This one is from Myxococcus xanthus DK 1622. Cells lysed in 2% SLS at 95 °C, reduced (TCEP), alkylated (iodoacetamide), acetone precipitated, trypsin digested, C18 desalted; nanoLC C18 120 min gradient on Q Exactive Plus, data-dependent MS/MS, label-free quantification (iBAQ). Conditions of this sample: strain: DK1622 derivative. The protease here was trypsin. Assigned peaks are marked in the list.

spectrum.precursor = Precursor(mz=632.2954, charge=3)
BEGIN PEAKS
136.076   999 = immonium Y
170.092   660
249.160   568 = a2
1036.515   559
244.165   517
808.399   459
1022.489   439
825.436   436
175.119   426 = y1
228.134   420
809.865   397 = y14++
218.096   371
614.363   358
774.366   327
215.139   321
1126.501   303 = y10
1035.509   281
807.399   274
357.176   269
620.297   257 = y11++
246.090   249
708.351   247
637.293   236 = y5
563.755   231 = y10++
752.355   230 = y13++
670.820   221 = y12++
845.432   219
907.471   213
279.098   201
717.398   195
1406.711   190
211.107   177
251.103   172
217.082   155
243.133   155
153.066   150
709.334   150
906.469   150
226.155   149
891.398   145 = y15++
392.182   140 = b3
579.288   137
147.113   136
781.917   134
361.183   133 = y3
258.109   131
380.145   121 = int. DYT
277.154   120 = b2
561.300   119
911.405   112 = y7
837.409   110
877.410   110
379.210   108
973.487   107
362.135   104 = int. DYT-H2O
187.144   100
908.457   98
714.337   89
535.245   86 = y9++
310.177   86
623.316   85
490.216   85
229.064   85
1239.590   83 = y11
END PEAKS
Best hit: IYDYTLGGTHHFEADR (0.99)
Modified residues: none
Chemical formula: C85H119N23O27
Precursor mass error: -0.1 ppm
Share of listed intensity explained: 33%
Backbone bonds with an ion: 11 of 15
Source protein: Methyltransferase (MXAN_2293, Q1DA09)
Location: 22-37
Organism: Myxococcus xanthus
Measured neutral mass: 1893.864 Da
Residues whose order the peaks leave open: G8-T9, F12-E13, A14-D15
Likely co-fragmented peptide: VQEVVEAEGFR, charge 2, m/z 631.82; its peaks: b2 228.134, b3 357.176, y3 379.210, y5 579.288, y7 807.399, y8 906.469, y9 1035.509